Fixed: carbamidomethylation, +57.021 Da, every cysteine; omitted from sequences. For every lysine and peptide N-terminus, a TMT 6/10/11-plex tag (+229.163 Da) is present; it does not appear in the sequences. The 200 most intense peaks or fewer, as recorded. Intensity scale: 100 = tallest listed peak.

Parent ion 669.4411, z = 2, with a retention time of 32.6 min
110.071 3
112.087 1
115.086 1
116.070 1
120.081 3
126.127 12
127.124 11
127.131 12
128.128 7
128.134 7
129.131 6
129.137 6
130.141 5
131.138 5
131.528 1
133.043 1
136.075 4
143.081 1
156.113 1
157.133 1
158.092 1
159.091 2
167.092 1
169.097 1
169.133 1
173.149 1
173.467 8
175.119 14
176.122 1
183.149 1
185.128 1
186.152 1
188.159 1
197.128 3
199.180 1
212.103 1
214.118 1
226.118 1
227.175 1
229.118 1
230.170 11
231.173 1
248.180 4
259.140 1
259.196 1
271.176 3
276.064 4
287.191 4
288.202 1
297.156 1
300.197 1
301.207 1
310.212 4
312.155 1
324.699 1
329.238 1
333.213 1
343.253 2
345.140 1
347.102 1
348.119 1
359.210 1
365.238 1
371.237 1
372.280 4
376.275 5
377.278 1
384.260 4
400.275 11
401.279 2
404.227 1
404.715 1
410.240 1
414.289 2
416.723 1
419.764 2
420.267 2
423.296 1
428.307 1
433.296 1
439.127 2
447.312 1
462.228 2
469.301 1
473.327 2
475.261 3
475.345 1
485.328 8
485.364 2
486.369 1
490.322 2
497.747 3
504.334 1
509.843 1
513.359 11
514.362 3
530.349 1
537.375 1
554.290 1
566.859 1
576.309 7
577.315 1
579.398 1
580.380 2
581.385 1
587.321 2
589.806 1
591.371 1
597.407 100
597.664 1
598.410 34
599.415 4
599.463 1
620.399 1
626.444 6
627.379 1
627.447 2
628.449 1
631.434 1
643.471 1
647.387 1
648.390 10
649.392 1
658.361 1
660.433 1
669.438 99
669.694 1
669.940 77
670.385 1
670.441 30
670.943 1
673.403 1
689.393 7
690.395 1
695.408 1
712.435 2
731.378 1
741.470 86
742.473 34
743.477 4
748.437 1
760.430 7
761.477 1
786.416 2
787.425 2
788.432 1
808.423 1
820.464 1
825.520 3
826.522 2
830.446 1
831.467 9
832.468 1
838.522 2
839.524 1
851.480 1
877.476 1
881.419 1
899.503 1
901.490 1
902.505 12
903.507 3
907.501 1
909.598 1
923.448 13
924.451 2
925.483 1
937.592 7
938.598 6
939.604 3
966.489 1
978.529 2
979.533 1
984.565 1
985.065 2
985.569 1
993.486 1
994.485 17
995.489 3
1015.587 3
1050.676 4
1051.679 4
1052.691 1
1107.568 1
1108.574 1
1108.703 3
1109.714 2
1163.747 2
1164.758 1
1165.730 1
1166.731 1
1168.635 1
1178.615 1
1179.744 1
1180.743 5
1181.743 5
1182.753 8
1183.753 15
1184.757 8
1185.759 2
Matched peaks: 175.119 (y1); 288.202 (y2); 597.407 (y5); 712.435 (y6); 825.520 (y7); 287.191 (b1); 400.275 (b2); 513.359 (b3); 626.444 (b4); 741.470 (b5); 838.522 (b6); 937.592 (b7); 1050.676 (b8); 1163.747 (b9); 158.092 (y1-NH3); 271.176 (y2-NH3); 384.260 (y3-NH3); 580.380 (y5-NH3); 695.408 (y6-NH3); 259.196 (a1); 372.280 (a2); 485.364 (a3); 909.598 (a7); 660.433 (precursor-H2O(2+)); 669.438 (precursor(2+)); 169.133 (int. PV-CO); 197.128 (int. PV); 199.180 (int. LI-CO); 227.175 (int. LI); 229.118 (int. ID); 310.212 (int. PVL); 312.155 (int. DPV); 423.296 (int. PVLL); 112.087 (imm. R-NH3); 230.170 (cleaved tag); 126.127 (reporter); 127.124 (reporter); 127.131 (reporter); 128.128 (reporter); 128.134 (reporter); 129.131 (reporter); 129.137 (reporter); 130.141 (reporter); 131.138 (reporter); 176.122 (y1 iso1); 231.173 (cleaved tag iso1); 401.279 (b2 iso1); 486.369 (a3 iso1); 514.362 (b3 iso1); 581.385 (y5-NH3 iso1); 598.410 (y5 iso1); 599.415 (y5 iso2); 627.447 (b4 iso1); 628.449 (b4 iso2); 669.940 (precursor(2+) iso1); 670.441 (precursor(2+) iso2); 670.943 (precursor(2+) iso3); 742.473 (b5 iso1); 743.477 (b5 iso2); 826.522 (y7 iso1); 839.524 (b6 iso1); 938.598 (b7 iso1); 939.604 (b7 iso2); 1051.679 (b8 iso1); 1052.691 (b8 iso2); 1164.758 (b9 iso1)
Top candidate: GLIIDPVLLR [almost certain]
Modifications: only the fixed ones; Calculated monoisotopic mass: 1336.8645 Da; Precursor error: +2.3 ppm; Matched intensity: 70%; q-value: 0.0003; Measured neutral mass: 1336.868 Da; Residues the ladder does not order: none

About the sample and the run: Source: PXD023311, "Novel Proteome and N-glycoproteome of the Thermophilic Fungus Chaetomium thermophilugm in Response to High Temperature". Sampled organism(s): Thermochaetoides thermophila. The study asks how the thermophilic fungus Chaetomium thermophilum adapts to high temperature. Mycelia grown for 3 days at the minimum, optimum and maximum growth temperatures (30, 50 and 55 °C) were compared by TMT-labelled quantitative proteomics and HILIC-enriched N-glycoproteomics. Sample details: strain: CGMCC 3.17990; material: mycelium; medium: CCM medium; time: 3 days growth; temperature: 30, 50 and 55 °C mixed in one TMT set; fraction: 4. Peptides were produced with trypsin as the protease. Recorded with HCD fragmentation (instrument: Q Exactive Plus).